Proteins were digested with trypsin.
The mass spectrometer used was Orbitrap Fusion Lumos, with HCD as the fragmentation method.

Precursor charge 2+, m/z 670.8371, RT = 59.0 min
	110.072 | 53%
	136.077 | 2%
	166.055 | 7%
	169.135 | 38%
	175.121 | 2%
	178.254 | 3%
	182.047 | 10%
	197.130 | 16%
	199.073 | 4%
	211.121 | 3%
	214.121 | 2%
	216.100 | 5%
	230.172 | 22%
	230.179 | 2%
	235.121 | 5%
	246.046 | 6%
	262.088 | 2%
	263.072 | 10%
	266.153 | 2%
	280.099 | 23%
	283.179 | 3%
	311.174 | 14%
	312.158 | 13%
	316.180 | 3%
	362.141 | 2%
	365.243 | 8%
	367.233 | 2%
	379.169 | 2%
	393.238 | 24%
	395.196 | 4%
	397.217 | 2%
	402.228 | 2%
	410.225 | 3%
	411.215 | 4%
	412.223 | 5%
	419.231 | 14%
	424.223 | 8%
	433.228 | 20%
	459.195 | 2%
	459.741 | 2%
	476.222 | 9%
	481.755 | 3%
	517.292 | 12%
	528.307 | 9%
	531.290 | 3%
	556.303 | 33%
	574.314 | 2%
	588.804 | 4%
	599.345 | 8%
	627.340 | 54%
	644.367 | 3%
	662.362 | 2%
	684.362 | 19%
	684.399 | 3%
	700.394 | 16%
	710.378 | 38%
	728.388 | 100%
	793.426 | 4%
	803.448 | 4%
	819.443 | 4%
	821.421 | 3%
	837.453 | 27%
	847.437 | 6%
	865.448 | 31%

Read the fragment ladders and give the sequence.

With a charge of 2+, the precursor at m/z 670.8371 amounts to 1339.660 Da as a neutral molecule.

Start at 19.018 (water plus a proton) and follow the y series from the C-terminus:
y1 166.055: +147.037 = M(+15.99)
y2 280.099: +114.044 = N
y3 379.169: +99.070 = V
y4 476.222: +97.053 = P
Last y ion to whole peptide (MH+): 864.44 = an unresolved gap

From a start of one proton (1.007), the b ions read from the N-terminal end:
b1 393.238: +392.231 = Y with the terminal +229.16
b2 556.303: +163.065 = Y
b3 627.340: +71.037 = A
b4 728.388: +101.048 = T
b5 865.448: +137.060 = H

Spectrum assigned to (tmt)-YYATHPVNM(ox) (calc. 1339.643 Da).

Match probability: 99%
Identified fragments: [(110.07, "imm(H)"), (136.08, "imm(Y)"), (166.06, "y(1)"), (169.14, "internal PV-CO"), (197.13, "internal PV"), (214.12, "internal VN"), (216.10, "y(2)-CH4SO"), (230.17, "intact tag"), (235.12, "internal HP"), (262.09, "y(2)-H2O"), (263.07, "y(2)-NH3"), (280.10, "y(2)"), (311.17, "internal PVN"), (362.14, "y(3)-NH3"), (365.24, "a(1)"), (379.17, "y(3)"), (393.24, "b(1)"), (412.22, "y(4)-CH4SO"), (424.22, "b(5)-H2O 2+"), (433.23, "b(5) 2+"), (459.20, "y(4)-NH3"), (476.22, "y(4)"), (481.76, "b(6) 2+"), (528.31, "a(2)"), (531.29, "b(7) 2+"), (556.30, "b(2)"), (599.35, "a(3)"), (627.34, "b(3)"), (700.39, "a(4)"), (710.38, "b(4)-H2O"), (728.39, "b(4)"), (837.45, "a(5)"), (847.44, "b(5)-H2O"), (865.45, "b(5)")]